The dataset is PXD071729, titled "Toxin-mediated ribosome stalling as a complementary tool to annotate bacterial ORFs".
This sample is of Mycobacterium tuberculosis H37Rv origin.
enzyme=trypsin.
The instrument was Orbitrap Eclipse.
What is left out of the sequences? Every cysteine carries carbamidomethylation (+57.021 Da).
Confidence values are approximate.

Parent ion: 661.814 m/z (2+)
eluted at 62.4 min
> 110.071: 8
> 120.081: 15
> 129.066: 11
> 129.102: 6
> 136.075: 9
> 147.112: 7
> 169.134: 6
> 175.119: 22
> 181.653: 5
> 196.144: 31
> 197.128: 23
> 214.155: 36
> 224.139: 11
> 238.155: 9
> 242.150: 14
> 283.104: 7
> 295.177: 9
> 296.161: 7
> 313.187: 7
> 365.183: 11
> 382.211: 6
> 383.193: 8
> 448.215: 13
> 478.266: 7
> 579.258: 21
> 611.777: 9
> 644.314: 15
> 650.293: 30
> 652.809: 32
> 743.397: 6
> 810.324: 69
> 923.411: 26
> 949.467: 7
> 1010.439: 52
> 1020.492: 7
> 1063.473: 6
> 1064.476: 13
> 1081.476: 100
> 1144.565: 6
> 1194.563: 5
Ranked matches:
1) QIASLCAMSGER (very high)
Modifications: only the fixed ones
Bond coverage: 9 of 11
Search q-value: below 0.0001
Neutral mass: 1321.613 Da
Peak annotations: 175.12 is y1, 214.16 is a2, 224.14 is b2-H2O, 242.15 is b2, 295.18 is b3-H2O, 296.16 is b3-NH3, 313.19 is b3, 382.21 is b4-H2O, 383.19 is b4-NH3, 448.22 is y4, 579.26 is y5, 650.29 is y6, 652.81 is p-H2O(2+), 810.32 is y7, 923.41 is y8, 1010.44 is y9, 1063.47 is y10-H2O, 1081.48 is y10, 1194.56 is y11